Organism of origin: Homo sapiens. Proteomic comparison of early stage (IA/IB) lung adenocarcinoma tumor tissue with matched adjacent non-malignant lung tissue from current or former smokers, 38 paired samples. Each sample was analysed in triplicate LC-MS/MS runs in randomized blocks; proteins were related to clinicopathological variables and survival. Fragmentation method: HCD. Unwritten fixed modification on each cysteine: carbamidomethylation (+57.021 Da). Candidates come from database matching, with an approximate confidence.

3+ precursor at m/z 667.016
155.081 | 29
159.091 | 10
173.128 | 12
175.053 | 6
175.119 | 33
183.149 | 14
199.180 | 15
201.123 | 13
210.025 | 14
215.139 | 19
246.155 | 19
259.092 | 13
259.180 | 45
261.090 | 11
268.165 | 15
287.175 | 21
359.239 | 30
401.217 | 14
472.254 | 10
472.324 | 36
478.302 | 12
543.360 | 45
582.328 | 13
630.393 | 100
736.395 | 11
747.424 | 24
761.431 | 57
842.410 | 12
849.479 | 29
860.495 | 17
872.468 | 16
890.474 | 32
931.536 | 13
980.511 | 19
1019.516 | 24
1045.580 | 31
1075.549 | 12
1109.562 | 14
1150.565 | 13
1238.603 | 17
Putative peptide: GPLPLGGSGLMEEMSALLAR
Reliability: 0.99
Modified residues: none
Elemental formula: C86H147N23O27S2
Explained intensity: 62%
From protein: Protein enabled homolog (ENAH, Q8N8S7)
Species: Homo sapiens
Precursor neutral mass: 1998.026 Da
Stretches of unproven order: G1-P2, P4-L5, G6-G9
Annotated peaks:
155.081 | 29 <b2>
159.091 | 10 <?>
173.128 | 12 <?>
175.053 | 6 <?>
175.119 | 33 <y1>
183.149 | 14 <?>
199.180 | 15 <?>
201.123 | 13 <?>
210.025 | 14 <?>
215.139 | 19 <?>
246.155 | 19 <y2>
259.092 | 13 <int. EE>
259.180 | 45 <?>
261.090 | 11 <int. ME>
268.165 | 15 <b3>
287.175 | 21 <?>
359.239 | 30 <y3>
401.217 | 14 <?>
472.254 | 10 <?>
472.324 | 36 <y4>
478.302 | 12 <b5>
543.360 | 45 <y5>
582.328 | 13 <?>
630.393 | 100 <y6>
736.395 | 11 <b9>
747.424 | 24 <?>
761.431 | 57 <y7>
842.410 | 12 <?>
849.479 | 29 <b10>
860.495 | 17 <?>
872.468 | 16 <y8-H2O>
890.474 | 32 <y8>
931.536 | 13 <?>
980.511 | 19 <?>
1019.516 | 24 <y9>
1045.580 | 31 <?>
1075.549 | 12 <?>
1109.562 | 14 <b12>
1150.565 | 13 <y10>
1238.603 | 17 <b13>